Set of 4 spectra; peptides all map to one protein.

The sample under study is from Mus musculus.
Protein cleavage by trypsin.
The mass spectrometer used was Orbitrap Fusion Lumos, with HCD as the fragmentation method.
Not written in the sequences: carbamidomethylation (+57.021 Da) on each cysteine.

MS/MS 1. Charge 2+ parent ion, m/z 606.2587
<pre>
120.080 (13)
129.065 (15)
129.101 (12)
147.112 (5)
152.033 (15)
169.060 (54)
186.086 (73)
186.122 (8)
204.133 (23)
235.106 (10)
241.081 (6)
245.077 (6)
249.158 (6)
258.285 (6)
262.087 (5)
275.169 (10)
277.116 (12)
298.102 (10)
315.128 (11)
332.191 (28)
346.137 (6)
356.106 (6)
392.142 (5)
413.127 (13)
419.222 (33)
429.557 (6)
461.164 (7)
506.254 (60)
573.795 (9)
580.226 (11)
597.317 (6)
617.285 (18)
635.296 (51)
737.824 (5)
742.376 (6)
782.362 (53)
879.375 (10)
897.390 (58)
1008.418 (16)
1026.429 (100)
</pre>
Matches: {"GQEDFESSGAGK": "confident, 99%"}
Peak annotations: 147.112 (y1), 204.133 (y2), 275.169 (y3), 332.191 (y4), 419.222 (y5), 506.254 (y6), 635.296 (y7), 782.362 (y8), 897.390 (y9), 1026.429 (y10), 186.086 (b2), 315.128 (b3), 129.101 (y1-H2O), 186.122 (y2-H2O), 617.285 (y7-H2O), 879.375 (y9-H2O), 1008.418 (y10-H2O), 169.060 (b2-NH3), 298.102 (b3-NH3), 413.127 (b4-NH3), 129.065 (GA internal), 245.077 (ED internal), 277.116 (FE internal), 392.142 (EDF internal), 120.080 (imm. F)

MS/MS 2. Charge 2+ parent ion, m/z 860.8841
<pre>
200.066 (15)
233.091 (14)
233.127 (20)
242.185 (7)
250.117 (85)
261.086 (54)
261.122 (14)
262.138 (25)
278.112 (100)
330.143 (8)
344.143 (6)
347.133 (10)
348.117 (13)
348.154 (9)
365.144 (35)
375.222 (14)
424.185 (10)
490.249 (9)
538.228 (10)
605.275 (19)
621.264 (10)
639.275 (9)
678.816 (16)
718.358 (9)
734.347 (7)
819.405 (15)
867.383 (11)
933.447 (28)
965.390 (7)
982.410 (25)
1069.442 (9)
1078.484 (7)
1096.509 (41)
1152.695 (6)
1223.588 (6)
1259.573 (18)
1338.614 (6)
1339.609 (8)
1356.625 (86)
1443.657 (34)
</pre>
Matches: {"NYSPYYNTIDDLKD": "confident, 99%"}
Peak annotations: 262.138 (y2), 375.222 (y3), 490.249 (y4), 605.275 (y5), 718.358 (y6), 819.405 (y7), 933.447 (y8), 1096.509 (y9), 1259.573 (y10), 1356.625 (y11), 678.816 (y11²⁺), 1443.657 (y12), 278.112 (b2), 365.144 (b3), 1338.614 (y11-H2O), 1339.609 (y11-NH3), 261.086 (b2-NH3), 347.133 (b3-H2O), 348.117 (b3-NH3), 250.117 (a2), 233.127 (PY-CO internal), 242.185 (LK internal), 261.122 (PY internal), 330.143 (YSP-H2O internal), 344.143 (IDD internal), 348.154 (YSP internal), 424.185 (PYY internal), 538.228 (PYYN internal), 639.275 (PYYNT internal)

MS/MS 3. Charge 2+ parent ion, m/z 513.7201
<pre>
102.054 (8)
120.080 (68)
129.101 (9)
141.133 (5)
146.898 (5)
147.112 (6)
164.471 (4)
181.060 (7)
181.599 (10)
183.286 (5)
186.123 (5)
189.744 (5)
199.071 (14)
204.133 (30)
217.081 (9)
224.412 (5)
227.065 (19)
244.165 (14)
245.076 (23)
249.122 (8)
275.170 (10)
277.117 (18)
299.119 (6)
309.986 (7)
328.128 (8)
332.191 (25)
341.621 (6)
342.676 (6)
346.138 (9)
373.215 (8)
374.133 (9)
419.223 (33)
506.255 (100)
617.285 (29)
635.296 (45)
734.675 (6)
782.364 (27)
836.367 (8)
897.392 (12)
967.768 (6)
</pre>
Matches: {"EDFESSGAGK": "confident, 99%"}
Peak annotations: 147.112 (y1), 204.133 (y2), 275.170 (y3), 332.191 (y4), 419.223 (y5), 506.255 (y6), 635.296 (y7), 782.364 (y8), 897.392 (y9), 245.076 (b2), 129.101 (y1-H2O), 186.123 (y2-H2O), 617.285 (y7-H2O), 227.065 (b2-H2O), 374.133 (b3-H2O), 102.054 (a1), 217.081 (a2), 249.122 (FE-CO internal), 277.117 (FE internal), 120.080 (imm. F)

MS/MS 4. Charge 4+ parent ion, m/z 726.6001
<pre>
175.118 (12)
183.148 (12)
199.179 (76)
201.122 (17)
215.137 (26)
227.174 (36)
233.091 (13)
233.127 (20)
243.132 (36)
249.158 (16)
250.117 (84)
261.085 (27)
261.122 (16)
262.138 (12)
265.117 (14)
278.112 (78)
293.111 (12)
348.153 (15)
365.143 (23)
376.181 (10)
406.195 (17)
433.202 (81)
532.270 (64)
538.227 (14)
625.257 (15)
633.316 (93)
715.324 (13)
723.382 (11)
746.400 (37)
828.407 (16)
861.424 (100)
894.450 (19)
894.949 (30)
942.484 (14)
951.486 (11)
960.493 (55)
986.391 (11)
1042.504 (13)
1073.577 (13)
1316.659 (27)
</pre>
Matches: {"NYSPYYNTIDDLKDQIVDLTVGNN[+0.9840]K": "fairly confident, 90%", "NYSPYYNTIDDLKDQIVDLTVGN[+0.9840]NK": "doubtful, 10%"}
Peak annotations (best match): 262.138 (y2), 376.181 (y3), 433.202 (y4), 532.270 (y5), 633.316 (y6), 746.400 (y7), 861.424 (y8), 960.493 (y9), 1073.577 (y10), 1316.659 (y12), 894.450 (y16²⁺), 278.112 (b2), 365.143 (b3), 625.257 (b5), 942.484 (y9-H2O), 261.085 (b2-NH3), 986.391 (b8-NH3), 250.117 (a2), 201.122 (TV internal), 215.137 (TI internal), 233.127 (PY-CO internal), 261.122 (PY internal), 348.153 (YSP internal), 538.227 (PYYN internal), 894.949 (y16²⁺ iso1)

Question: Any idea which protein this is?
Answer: Keratin, type I cytoskeletal 9 (KRT9, P35527, Homo sapiens).

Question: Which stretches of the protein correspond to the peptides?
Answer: NYSPYYNTIDDLKD (200-213), NYSPYYNTIDDLKDQIVDLTVGNNK (200-224), GQEDFESSGAGK (461-472), EDFESSGAGK (463-472).

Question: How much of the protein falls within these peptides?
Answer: 37 of 623 residues; coverage 6%.